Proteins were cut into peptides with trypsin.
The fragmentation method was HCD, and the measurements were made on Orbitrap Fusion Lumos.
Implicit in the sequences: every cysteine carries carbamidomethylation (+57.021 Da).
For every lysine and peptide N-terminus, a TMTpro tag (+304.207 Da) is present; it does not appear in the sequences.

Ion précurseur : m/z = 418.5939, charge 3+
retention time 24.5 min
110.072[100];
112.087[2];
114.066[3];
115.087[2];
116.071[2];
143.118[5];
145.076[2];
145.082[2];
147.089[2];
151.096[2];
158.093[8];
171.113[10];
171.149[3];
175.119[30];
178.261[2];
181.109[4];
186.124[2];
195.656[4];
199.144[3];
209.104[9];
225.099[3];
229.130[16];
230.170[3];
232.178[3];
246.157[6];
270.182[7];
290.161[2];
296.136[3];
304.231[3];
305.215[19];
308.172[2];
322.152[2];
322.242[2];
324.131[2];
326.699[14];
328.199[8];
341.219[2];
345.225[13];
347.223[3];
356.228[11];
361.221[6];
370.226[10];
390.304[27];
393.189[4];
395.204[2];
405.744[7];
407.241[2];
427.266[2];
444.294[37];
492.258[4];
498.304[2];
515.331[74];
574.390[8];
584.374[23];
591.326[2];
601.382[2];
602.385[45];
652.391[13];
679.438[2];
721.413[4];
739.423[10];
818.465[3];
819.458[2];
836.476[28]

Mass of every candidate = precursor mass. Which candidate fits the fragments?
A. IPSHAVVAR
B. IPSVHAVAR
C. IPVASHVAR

Chosen: A (IPSHAVVAR). Count of matched b and y ions: 12 for A, 8 for B and 5 for C.

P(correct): 0.99
Marked peaks:
| m/z | ion |
|---|---|
| 110.072 | imm. H |
| 515.331 | y5+ |
| 602.385 | b3+ |
| 444.294 | y4+ |
| 175.119 | y1+ |
| 836.476 | y8+ |
| 390.304 | a1+ |
| 584.374 | b3-H2O+ |
| 305.215 | cleaved tag |
| 229.130 | y2-NH3+ |
| 326.699 | y6++ |
| 345.225 | y3+ |
| 652.391 | y6+ |
| 739.423 | y7+ |
| 171.113 | internal-AV |
| 370.226 | b4++ |
| 209.104 | internal-HA |
| 328.199 | y3-NH3+ |
| 574.390 | a3+ |
| 158.093 | y1-NH3+ |
| 270.182 | internal-AVV |
| 405.744 | b5++ |
| 361.221 | b4-H2O++ |
| 246.157 | y2+ |
| 143.118 | internal-AV-CO |
| 181.109 | internal-HA-CO |
| 721.413 | y7-H2O+ |
| 492.258 | internal-PSHAV |
| 393.189 | internal-PSHA |
| 818.465 | y8-H2O+ |
| 199.144 | internal-VV |
| 296.136 | internal-SHA |
| 225.099 | internal-SH |
| 171.149 | internal-VV-CO |
| 308.172 | internal-HAV |
| 112.087 | imm. R-NH3 |
| 395.204 | internal-SHAV |
| 322.152 | internal-PSH |
| 591.326 | internal-PSHAVV |
| 427.266 | y4-NH3+ |
| 341.219 | internal-AVVA |
| 498.304 | y5-NH3+ |
| 407.241 | internal-HAVV |